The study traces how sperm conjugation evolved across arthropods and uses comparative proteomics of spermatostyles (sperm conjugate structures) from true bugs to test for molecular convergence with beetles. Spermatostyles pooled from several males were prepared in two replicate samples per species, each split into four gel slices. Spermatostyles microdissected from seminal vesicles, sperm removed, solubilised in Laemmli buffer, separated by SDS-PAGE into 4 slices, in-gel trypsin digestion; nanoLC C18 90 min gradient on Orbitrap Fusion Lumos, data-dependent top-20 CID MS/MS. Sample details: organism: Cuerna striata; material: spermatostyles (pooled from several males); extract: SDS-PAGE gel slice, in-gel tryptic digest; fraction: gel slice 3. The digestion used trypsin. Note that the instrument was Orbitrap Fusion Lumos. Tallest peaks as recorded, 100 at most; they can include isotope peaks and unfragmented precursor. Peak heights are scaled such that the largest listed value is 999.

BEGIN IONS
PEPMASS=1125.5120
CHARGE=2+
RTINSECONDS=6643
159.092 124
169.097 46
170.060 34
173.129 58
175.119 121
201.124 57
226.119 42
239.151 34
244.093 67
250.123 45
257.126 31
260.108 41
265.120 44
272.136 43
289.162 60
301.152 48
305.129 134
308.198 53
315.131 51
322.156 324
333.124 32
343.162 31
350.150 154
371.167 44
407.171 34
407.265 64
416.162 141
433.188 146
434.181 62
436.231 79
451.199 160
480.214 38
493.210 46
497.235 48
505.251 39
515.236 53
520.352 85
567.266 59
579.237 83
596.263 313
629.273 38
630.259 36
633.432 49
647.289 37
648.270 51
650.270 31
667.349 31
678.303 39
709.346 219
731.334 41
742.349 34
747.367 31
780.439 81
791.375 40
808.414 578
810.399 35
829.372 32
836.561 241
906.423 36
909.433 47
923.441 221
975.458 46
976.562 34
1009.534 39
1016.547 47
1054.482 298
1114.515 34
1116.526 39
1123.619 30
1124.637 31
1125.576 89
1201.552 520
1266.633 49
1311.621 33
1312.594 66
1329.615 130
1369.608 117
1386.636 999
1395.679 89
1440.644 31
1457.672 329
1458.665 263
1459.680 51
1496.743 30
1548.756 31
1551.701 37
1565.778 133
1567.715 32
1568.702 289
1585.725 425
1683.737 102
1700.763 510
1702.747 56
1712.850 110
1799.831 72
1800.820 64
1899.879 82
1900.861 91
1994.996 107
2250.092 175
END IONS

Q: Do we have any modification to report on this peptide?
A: Yes, carbamidomethylation on C15.

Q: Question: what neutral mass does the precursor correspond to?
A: 2249.009 Da, calculated as (m/z − 1.00728) × 2.

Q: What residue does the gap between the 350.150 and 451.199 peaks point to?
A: Subtraction gives 101.049, which matches the residue mass of threonine (T) (101.048).

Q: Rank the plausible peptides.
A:
1. WYTVDQAGQFMDVIC[+57.0215]FNR (0.99)

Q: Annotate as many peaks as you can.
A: 159.092 is immonium W, 173.129 is TV-28 internal, 175.119 is y1, 201.124 is TV internal, 244.093 is DQ internal, 257.126 is QAG internal, 265.120 is YT internal, 272.136 is y2-17, 289.162 is y2, 315.131 is DQA internal, 322.156 is a2, 343.162 is VDQ internal, 350.150 is b2, 433.188 is b3-18, 436.231 is y3, 451.199 is b3, 493.210 is FMDV internal, 579.237 is y4-17, 596.263 is y4, 647.289 is b5-18, 709.346 is y5, 808.414 is y6, 906.423 is y7-17, 923.441 is y7, 1054.482 is y8, 1201.552 is y9, 1312.594 is y10-17, 1329.615 is y10, 1369.608 is y11-17, 1386.636 is y11, 1440.644 is y12-17, 1457.672 is y12, 1458.665 is y12 M+1, 1459.680 is y12 M+2, 1567.715 is y13-18, 1568.702 is y13-17, 1585.725 is y13, 1683.737 is y14-17, 1700.763 is y14, 1799.831 is y15, 1800.820 is y15 M+1

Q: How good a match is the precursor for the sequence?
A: Error +2.7 ppm vs. calculated m/z 1125.5090.